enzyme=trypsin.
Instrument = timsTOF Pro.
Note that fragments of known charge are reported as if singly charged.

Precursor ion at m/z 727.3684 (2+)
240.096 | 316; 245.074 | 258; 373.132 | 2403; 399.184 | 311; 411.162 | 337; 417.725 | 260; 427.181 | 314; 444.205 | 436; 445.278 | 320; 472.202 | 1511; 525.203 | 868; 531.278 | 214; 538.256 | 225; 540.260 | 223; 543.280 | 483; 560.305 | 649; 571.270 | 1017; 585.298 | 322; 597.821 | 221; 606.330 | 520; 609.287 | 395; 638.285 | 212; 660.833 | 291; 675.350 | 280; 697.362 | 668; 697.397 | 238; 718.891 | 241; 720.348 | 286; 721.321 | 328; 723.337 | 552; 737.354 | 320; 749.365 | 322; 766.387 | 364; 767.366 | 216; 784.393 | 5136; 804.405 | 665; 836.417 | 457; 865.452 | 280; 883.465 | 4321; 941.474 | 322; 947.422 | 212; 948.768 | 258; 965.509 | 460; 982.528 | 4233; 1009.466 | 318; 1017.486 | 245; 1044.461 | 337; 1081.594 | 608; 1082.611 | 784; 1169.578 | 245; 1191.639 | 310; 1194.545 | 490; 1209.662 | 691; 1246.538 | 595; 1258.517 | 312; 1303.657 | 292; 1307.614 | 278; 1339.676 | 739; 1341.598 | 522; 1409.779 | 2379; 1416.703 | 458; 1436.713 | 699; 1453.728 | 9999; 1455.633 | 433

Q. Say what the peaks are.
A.
| m/z | ion |
|---|---|
| 445.28 | y4+ |
| 560.31 | y5+ +D |
| 697.36 | y6+ +H |
| 784.39 | y7+ +S |
| 883.47 | y8+ +V |
| 982.53 | y9+ +V |
| 1081.59 | y10+ +V |
| 1209.66 | y11+ +Q |
| 245.07 | b2+ +DE |
| 373.13 | b3+ +Q |
| 472.20 | b4+ +V |
| 571.27 | b5+ +V |
| 1009.47 | b9+ |
| 1194.55 | b11+ +AN |
| 1307.61 | b12+ +L |
| 543.28 | y5-NH3+ |
| 766.39 | y7-H2O+ |
| 767.37 | y7-NH3+ |
| 865.45 | y8-H2O+ |
| 965.51 | y9-NH3+ |
| 1191.64 | y11-H2O+ |
| 444.21 | a4+ |
| 1453.73 | prec+ |
| 411.16 | int SHDA |

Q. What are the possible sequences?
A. DEQVVVSHDANLK
Conf.: 99%

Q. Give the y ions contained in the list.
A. y4, y5, y6, y7, y8, y9, y10 and y11.

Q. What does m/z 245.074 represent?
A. Ion b2+ is the peak at m/z 245.074: the first 2 residues (DE), charge 1+.

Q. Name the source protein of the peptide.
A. Lysophospholipase D GDPD1 (Gdpd1, Q9CRY7), residues 80 to 92.